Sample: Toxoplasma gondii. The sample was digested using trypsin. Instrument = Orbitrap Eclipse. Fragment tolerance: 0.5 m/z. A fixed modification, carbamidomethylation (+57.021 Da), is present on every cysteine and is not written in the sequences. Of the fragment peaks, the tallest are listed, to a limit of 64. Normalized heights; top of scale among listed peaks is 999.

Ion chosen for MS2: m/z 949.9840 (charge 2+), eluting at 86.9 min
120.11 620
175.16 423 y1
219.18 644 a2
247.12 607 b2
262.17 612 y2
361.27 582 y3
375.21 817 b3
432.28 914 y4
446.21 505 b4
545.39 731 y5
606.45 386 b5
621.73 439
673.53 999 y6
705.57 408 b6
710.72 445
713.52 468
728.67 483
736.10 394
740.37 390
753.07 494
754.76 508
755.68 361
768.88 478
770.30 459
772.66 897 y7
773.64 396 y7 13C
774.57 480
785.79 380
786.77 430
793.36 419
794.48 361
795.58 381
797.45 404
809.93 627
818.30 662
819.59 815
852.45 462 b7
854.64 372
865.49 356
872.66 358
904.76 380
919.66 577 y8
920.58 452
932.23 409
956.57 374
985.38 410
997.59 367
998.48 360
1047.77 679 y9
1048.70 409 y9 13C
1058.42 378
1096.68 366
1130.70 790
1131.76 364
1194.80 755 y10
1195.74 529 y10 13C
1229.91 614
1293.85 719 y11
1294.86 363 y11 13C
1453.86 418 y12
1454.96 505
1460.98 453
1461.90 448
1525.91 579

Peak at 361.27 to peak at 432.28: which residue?
Observed 71.01, residue mass 71.04, matched to alanine (A).

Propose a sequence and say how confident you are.
FVQACVM[Oxidation]QFVQIAVSR, 99%

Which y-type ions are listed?
y1, y2, y3, y4, y5, y6, y7, y8, y9, y10, y11 and y12.